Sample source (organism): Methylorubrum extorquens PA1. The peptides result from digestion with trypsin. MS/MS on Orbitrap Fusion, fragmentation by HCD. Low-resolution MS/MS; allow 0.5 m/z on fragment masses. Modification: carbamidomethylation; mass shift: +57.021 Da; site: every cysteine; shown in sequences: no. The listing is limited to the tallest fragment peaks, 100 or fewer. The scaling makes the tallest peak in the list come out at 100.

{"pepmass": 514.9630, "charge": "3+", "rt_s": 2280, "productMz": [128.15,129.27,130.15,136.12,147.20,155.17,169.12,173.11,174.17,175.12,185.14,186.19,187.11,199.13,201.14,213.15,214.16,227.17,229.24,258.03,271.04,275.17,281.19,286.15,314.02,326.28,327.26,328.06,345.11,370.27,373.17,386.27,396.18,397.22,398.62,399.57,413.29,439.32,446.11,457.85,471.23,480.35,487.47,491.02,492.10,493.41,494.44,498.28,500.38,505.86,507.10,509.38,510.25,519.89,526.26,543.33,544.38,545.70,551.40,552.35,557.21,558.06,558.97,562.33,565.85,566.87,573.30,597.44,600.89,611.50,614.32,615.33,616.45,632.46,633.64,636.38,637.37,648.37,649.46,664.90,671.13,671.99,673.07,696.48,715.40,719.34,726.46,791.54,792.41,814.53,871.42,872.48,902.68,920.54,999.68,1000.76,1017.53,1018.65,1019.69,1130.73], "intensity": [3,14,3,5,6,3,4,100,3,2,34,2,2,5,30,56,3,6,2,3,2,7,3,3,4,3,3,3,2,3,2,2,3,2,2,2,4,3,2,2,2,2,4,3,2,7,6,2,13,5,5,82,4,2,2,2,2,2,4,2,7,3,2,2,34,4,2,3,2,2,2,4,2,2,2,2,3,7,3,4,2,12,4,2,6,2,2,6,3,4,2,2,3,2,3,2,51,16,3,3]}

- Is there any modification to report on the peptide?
  No.

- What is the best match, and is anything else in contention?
  TVIVIPETQSAEKK, probability 0.99

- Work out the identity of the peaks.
  y1 147.20
y2 275.17
y5 562.33
y8 920.54
y9 1017.53
y9²⁺ 509.38
y10²⁺ 565.85
y11²⁺ 615.33
y12²⁺ 671.99
b2 201.14
b4 413.29
y3-H2O 386.27
y9-H2O²⁺ 500.38
a2 173.11
y2-H2O²⁺ or y1-H2O 129.27
y9 iso1 1018.65